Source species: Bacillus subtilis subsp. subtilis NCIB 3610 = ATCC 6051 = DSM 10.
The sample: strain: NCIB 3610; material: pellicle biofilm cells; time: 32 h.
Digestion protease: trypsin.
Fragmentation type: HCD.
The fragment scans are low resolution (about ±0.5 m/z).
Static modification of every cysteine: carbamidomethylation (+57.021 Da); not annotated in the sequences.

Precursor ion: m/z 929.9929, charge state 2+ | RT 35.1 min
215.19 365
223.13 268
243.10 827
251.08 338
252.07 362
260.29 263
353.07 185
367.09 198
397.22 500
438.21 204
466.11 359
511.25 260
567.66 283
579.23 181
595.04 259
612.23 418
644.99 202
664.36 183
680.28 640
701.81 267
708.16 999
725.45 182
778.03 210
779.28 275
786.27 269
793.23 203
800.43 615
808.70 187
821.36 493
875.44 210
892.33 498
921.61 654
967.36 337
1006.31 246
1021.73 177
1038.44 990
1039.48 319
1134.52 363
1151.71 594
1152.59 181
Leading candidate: IEVDNHIANQITNHIK [99%]
PTMs: none; Calculated monoisotopic mass: 1857.9697 Da; Precursor error: +0.8 ppm; Explained intensity: 64%; Organism: Bacillus subtilis; Stretches of unproven order: I1-E2, V3-D4, I15-K16
Marked peaks:
  215.19 a2
  243.10 b2
  260.29 y2
  397.22 y3
  511.25 y4
  612.23 y5
  644.99 y11^2
  680.28 a6
  701.81 y12^2
  708.16 b6
  725.45 y6
  793.23 a7
  821.36 b7
  875.44 b8-NH3
  892.33 b8
  967.36 y8
  1006.31 b9
  1038.44 y9
  1039.48 y9 13C
  1134.52 b10
  1151.71 y10
  1152.59 y10 13C